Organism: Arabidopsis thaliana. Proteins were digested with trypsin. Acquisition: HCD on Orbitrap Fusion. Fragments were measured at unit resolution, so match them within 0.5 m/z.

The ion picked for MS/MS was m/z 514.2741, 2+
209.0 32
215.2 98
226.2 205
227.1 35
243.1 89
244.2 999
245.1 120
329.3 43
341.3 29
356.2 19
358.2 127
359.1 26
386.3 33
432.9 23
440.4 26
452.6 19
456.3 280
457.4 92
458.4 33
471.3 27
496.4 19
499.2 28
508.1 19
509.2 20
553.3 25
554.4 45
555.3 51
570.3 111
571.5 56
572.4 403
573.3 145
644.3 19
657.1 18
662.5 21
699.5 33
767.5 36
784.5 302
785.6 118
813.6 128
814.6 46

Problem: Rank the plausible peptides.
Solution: TLNKDPDPK
Probability correct: 0.99

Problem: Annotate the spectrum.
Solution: 244.2 [y2+], 456.3 [y4+], 699.5 [y6+], 813.6 [y7+], 215.2 [b2+], 329.3 [b3+], 457.4 [b4+], 572.4 [b5+], 784.5 [b7+], 226.2 [y2-H2O+], 440.4 [b4-NH3+], 555.3 [b5-NH3+], 767.5 [b7-NH3+], 458.4 [b4+ isotope], 573.3 [b5+ isotope], 785.6 [b7+ isotope], 814.6 [y7+ isotope]

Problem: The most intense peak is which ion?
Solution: m/z 244.2 is labelled y2+, which refers to the last 2 residues (PK), charge 1+.